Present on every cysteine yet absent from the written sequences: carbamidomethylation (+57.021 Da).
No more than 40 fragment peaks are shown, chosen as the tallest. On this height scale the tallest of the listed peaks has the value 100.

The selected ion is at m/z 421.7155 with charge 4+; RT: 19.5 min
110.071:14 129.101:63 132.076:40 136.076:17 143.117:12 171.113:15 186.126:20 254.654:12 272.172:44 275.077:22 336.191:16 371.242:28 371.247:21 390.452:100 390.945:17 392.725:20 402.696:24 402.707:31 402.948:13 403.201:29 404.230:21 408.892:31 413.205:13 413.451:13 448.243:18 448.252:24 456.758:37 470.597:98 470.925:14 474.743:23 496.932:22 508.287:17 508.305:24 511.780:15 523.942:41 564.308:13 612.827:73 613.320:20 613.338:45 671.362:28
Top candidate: NCGKPSQQLYHVPR (confidence 99%)
Monoisotopic mass: 1682.8311 Da
Mass error: +1.1 ppm
Intensity explained: 55%
Backbone bonds with an ion: 10 of 13
Order taken from the database: G3-K4, S6-Q7, P13-R14
Annotated peaks:
110.071 → imm H
136.076 → imm Y
186.126 → y_3 2+
254.654 → y_4 2+
272.172 → y_2
275.077 → b_2
336.191 → y_5 2+
371.242 → y_3
392.725 → y_6 2+
408.892 → y_10 3+
448.243 → y_7-NH3 2+
456.758 → y_7 2+
470.597 → y_12 3+
470.925 → y_12 3+ isotope
508.305 → y_4
523.942 → y_13 3+
564.308 → y_9 2+
612.827 → y_10 2+
613.320 → y_10 2+ isotope
613.338 → y_10 2+ isotope
671.362 → y_5

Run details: Organism(s): Vitis vinifera. The sample: material: leaf apoplastic fluid; extract: apoplastic proteins, methanol/ammonium acetate precipitated, in-gel trypsin digest. Digestion was done with trypsin. The experiment used TripleTOF 6600 as its mass spectrometer.